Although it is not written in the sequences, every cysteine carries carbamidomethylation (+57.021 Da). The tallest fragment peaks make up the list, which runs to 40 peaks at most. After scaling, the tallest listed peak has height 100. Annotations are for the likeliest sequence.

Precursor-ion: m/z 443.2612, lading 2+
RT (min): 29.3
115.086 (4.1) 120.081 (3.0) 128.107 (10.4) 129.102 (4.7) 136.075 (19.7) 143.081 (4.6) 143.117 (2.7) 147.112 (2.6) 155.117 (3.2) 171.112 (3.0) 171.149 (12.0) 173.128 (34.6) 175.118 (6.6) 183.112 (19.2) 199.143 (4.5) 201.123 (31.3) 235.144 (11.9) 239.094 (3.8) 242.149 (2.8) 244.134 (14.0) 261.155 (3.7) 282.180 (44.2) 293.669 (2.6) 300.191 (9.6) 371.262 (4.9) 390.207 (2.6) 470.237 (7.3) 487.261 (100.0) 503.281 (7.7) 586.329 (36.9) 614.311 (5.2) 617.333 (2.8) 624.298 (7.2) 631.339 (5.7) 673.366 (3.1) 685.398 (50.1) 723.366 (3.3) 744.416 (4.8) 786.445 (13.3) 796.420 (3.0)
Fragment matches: [(175.12, "y1+ +R"), (390.21, "y3+ +TN"), (487.26, "y4+ +P"), (244.13, "y4++"), (586.33, "y5+ +V"), (293.67, "y5++"), (685.40, "y6+ +V"), (786.45, "y7+ +T"), (201.12, "b2+ +VT"), (300.19, "b3+ +V"), (470.24, "y4-NH3+"), (183.11, "b2-H2O+"), (282.18, "b3-H2O+"), (173.13, "a2+"), (171.15, "internal VV-CO"), (199.14, "internal VV")]
Match: VTVVPTNR
Probability: 99%
PTMs: none
Molecular formula: C38H68N12O12
Calculated monoisotopic mass: 884.5080 Da
Intensity explained: 75%
Bond coverage: 6 of 7
Organism: Marchantia polymorpha
Observed mass: 884.508 Da
Residues the ladder does not order: T6-N7

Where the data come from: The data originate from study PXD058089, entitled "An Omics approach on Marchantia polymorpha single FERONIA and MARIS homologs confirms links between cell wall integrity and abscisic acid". The sample material stems from Marchantia polymorpha. Sample conditions: run type: fraction series; material: thallus with rhizoids; pooled conditions: Tak-1, Tak-2, Mpfer-1, Mpmri-1; extract: strong cation exchange fractionation; fraction: SCX fraction 5. The protease here was trypsin. Fragmentation: HCD; instrument: Q Exactive Plus.